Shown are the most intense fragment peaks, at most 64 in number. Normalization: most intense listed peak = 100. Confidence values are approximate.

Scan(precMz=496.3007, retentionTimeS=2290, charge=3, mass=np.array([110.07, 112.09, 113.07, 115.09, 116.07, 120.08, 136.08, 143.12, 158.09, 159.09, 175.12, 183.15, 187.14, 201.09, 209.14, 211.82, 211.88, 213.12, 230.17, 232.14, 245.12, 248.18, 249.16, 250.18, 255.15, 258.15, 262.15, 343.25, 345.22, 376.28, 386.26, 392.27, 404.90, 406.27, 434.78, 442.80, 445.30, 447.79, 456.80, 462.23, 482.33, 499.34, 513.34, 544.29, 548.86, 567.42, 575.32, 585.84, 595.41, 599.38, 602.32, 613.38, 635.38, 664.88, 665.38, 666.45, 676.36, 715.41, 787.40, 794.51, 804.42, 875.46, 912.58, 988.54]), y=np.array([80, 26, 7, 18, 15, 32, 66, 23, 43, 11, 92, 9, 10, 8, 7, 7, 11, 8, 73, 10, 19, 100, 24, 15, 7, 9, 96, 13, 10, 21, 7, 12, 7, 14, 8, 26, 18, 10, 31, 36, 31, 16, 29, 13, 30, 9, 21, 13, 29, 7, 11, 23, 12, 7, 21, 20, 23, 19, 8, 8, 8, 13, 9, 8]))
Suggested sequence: (tmt)-LRIAQTIAESR (99%)
PTMs: a TMT 6/10/11-plex tag on the N-terminus | Molecular formula: C61[13C]4H116N19[15N]O19 | Theoretical neutral mass: 1485.8830 Da | Share of listed intensity explained: 52% | Bonds covered: 10 of 10 | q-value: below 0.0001 | Protein match: Allophycocyanin alpha chain (apcA, P06112) | Precursor neutral mass: 1485.880 Da | Residues whose order the peaks leave open: none
Annotated peaks:
112.09 → imm. R-NH3
158.09 → y1-NH3
175.12 → y1
201.09 → AE internal
230.17 → intact tag
245.12 → y2-NH3
250.18 → b2²⁺
262.15 → y2
343.25 → b1
406.27 → b5²⁺
447.79 → b6-H2O²⁺
456.80 → b6²⁺
462.23 → y4
482.33 → b2-NH3
513.34 → b7²⁺
548.86 → b8²⁺
575.32 → y5
595.41 → b3-NH3
613.38 → b9²⁺
666.45 → b4-NH3
676.36 → y6
787.40 → y7-NH3
794.51 → b5-NH3
804.42 → y7
875.46 → y8
912.58 → b6
988.54 → y9

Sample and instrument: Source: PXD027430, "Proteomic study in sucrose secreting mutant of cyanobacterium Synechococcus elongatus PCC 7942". Material from Synechococcus elongatus PCC 7942 = FACHB-805 was analysed. Conditions of this sample: strain: PCC 7942. Protease for the digest: trypsin. Instrument of acquisition: Q Exactive HF.